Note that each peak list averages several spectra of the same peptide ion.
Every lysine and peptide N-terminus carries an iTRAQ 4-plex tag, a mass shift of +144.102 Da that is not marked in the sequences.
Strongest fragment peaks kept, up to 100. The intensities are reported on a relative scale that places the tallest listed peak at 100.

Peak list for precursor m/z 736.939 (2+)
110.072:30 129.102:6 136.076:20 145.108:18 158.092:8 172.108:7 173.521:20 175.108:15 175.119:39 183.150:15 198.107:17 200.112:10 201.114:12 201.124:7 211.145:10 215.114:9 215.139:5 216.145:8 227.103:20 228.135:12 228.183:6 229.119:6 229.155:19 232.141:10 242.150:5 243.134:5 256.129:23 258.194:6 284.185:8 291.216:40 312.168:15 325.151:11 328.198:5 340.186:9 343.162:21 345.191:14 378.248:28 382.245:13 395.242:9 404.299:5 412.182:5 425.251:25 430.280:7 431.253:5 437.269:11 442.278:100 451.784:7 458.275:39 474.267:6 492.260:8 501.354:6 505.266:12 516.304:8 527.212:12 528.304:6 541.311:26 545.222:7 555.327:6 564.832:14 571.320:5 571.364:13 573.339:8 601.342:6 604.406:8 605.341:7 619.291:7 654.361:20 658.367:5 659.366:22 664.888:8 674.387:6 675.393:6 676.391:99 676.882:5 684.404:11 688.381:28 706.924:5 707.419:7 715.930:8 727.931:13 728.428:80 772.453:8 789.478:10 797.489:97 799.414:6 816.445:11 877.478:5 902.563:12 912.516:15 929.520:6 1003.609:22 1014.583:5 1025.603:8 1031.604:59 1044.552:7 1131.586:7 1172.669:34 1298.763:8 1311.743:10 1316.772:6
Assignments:
y1 +R: 175.12
y2 +G: 232.14
y4 +PL: 442.28
y5 +E: 571.32
y6 +L: 684.40
y7 +L: 797.49
y8 +D: 912.52
y9 +L: 1025.60
y10 +F: 1172.67
b4: 676.39
b5 +L: 789.48
b5^2: 395.24
b6 +L: 902.56
b6^2: 451.78
b7 +E: 1031.60
b7^2: 516.30
b8^2 +P: 564.83
b10 +LG: 1298.76
y1-NH3: 158.09
y2-NH3: 215.11
y3-NH3: 328.20
y4-NH3: 425.25
b2-NH3: 431.25
b4-NH3: 659.37
b5-NH3: 772.45
b7-NH3: 1014.58
a7: 1003.61
prec-H2O^2: 727.93
prec-NH3^2: 728.43
int. PL-CO: 183.15
int. LD-CO: 201.12
int. PL: 211.15
int. LE-CO: 215.14
int. EP: 227.10
int. LD: 229.12
int. LE: 243.13
int. LEP: 340.19
cleaved tag: 145.11
Proposed peptides:
* RFLDLLEPLGR: 0.99
Order not shown by the fragments: none

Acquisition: Taxon: Plasmodium falciparum. Fragmentation | HCD.